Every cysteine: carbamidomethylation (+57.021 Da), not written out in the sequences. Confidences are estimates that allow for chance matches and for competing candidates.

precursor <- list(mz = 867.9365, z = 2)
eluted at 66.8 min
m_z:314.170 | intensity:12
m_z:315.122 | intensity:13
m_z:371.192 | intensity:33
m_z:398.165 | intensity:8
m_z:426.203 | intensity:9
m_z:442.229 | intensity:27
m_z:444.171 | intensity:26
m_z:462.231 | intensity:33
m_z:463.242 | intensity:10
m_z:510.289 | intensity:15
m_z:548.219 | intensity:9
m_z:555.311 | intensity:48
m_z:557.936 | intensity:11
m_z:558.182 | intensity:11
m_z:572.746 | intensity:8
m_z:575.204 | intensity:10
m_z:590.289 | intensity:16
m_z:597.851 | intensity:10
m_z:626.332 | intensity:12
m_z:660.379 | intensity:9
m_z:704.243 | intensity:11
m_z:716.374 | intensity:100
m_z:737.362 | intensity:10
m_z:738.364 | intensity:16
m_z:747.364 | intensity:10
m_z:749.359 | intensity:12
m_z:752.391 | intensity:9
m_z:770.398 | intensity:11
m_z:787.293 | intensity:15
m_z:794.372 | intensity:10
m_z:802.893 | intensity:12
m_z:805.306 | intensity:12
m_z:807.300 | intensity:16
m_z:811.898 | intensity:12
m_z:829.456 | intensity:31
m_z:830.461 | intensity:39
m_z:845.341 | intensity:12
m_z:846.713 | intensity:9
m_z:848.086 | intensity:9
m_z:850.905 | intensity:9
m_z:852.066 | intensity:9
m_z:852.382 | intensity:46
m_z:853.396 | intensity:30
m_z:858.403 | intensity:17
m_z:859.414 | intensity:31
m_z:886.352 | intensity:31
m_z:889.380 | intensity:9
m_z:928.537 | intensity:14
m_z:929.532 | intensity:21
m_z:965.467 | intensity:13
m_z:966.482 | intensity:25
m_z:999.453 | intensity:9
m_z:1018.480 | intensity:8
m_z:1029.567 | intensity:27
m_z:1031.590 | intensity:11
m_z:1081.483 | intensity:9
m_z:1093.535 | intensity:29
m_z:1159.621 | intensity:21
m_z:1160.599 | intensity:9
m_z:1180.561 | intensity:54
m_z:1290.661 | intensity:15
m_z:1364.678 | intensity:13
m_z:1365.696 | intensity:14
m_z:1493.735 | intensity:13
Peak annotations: 462.231 -> y3; 590.289 -> y4; 737.362 -> y5; 852.382 -> y6; 965.467 -> y7; 1093.535 -> y8; 1180.561 -> y9; 1364.678 -> y11; 1493.735 -> y12; 747.364 -> y12++; 371.192 -> b3; 442.229 -> b4; 555.311 -> b5; 770.398 -> b7; 738.364 -> y12-H2O++; 802.893 -> y13-NH3++; 752.391 -> b7-H2O; 859.414 -> precursor-NH3++; 314.170 -> EAL internal
Potential peptides:
* LQEALSQLDFQWEK (prob. 99%)
Modified residues: none | Molecular formula: C79H119N19O25 | Monoisotopic mass: 1733.8625 Da | Bond coverage: 10 of 13 | Protein match: Dystrophin (DMD, P11532) | Location: 2074-2087 | Taxon: Homo sapiens | Observed mass: 1733.858 Da

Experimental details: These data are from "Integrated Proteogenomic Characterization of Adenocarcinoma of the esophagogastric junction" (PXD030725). organism=Homo sapiens. Sample conditions: material: esophagogastric junction tissue. The peptides come from proteins digested with trypsin. Measured on autoflex.